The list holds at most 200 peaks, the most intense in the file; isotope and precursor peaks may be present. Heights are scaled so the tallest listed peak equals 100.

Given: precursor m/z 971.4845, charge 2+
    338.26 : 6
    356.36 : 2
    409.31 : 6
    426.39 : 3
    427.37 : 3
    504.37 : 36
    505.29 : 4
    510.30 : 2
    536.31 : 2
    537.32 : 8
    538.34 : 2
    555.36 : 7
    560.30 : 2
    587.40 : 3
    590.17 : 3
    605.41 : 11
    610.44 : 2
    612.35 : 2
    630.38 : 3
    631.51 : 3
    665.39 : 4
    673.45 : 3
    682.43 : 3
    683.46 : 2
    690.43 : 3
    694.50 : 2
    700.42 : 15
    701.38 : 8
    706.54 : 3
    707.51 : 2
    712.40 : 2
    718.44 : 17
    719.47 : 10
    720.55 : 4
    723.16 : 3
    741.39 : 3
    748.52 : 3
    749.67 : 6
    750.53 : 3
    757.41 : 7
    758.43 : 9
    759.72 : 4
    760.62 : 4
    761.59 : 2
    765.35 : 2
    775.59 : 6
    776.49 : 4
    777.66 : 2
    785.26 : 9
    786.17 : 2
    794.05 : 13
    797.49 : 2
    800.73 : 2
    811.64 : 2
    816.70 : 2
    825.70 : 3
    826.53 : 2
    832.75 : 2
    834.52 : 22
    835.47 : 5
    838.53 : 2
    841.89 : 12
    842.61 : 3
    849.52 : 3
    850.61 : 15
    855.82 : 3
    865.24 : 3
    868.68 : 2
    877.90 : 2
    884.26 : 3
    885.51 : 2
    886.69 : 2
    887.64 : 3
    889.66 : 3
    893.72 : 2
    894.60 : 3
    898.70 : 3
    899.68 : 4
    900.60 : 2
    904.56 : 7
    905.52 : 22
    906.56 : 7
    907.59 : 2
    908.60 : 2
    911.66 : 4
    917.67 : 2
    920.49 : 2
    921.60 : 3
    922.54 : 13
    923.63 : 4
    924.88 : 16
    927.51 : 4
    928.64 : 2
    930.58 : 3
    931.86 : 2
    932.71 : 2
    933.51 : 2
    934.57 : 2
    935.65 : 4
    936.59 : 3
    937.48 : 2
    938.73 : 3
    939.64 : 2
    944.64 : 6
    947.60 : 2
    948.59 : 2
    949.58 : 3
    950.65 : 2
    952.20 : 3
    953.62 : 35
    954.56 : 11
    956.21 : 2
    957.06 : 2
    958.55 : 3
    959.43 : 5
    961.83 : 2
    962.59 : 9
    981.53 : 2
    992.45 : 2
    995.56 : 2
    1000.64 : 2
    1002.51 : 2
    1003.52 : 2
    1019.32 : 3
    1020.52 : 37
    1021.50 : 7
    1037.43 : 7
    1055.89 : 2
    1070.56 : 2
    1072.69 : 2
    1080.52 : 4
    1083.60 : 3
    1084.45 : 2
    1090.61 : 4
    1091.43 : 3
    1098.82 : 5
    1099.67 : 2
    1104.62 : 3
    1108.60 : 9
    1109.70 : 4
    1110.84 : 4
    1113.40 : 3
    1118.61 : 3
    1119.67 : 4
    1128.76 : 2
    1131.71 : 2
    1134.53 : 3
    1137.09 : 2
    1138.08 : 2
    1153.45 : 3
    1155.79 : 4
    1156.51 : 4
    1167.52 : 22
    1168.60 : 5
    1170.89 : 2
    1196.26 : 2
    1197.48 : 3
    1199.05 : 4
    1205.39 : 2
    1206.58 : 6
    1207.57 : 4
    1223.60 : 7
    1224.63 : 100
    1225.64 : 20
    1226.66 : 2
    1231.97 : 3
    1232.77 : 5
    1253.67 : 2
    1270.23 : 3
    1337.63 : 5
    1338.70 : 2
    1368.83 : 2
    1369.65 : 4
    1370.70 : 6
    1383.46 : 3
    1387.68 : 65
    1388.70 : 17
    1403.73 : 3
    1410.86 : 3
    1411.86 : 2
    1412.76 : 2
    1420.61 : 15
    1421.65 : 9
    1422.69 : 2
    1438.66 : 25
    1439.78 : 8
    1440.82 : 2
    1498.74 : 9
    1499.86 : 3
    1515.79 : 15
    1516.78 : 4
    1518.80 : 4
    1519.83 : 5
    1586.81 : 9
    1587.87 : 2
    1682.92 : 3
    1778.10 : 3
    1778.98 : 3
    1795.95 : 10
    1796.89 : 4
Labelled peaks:
504.37 → y4
605.41 → y5 +T
719.47 → y6 +N
834.52 → y7 +D
905.52 → y8 +A
1020.52 → y9 +D
1167.52 → y10 +F
1224.63 → y11 +G
1387.68 → y12 +Y
1515.79 → y13 +Q
1586.81 → y14 +A
794.05 → y14++
850.61 → y15++ +L
356.36 → b3 +ELL
555.36 → b5 +AQ
718.44 → b6 +Y
922.54 → b8 +GF
1108.60 → b10 +DA
1223.60 → b11 +D
1337.63 → b12 +N
1438.66 → b13 +T
587.40 → y5-H2O
1002.51 → y9-H2O
1003.52 → y9-NH3
1369.65 → y12-H2O
1370.70 → y12-NH3
1498.74 → y13-NH3
338.26 → b3-H2O
409.31 → b4-H2O
537.32 → b5-H2O
700.42 → b6-H2O
757.41 → b7-H2O
758.43 → b7-NH3
904.56 → b8-H2O
1090.61 → b10-H2O
1420.61 → b13-H2O
1518.80 → b14-NH3
690.43 → a6
1795.95 → b16 or y16-NH3
962.59 → parent-H2O++
505.29 → y4 13C
720.55 → y6 13C
835.47 → y7 13C
906.56 → y8 13C
923.63 → b8 13C
1021.50 → y9 13C
1091.43 → b10-H2O 13C
1109.70 → b10 13C
1168.60 → y10 13C
1225.64 → y11 13C
1338.70 → b12 13C
1388.70 → y12 13C
1439.78 → b13 13C
1499.86 → y13-NH3 13C
1516.78 → y13 13C
1587.87 → y14 13C
Peptide candidates: {"ELLAQYGFDADNTPFIK": 0.99}
Modified residues: none | Chemical formula: C90H132N20O28 | Monoisotopic mass: 1940.9520 Da | Error: +1.3 ppm | Intensity explained: 59% | Cleavages seen: 12 of 16 | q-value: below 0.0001 | Residues whose order the peaks leave open: E1-L2, P14-K17

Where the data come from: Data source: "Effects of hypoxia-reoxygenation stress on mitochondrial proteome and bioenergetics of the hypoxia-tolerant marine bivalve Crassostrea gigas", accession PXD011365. Taxon: Magallana gigas. Experimental condition: material: gill mitochondria; extract: phosphoprotein-enriched mitochondrial proteins. The protease used was trypsin. Fragment tolerance: 0.5 m/z.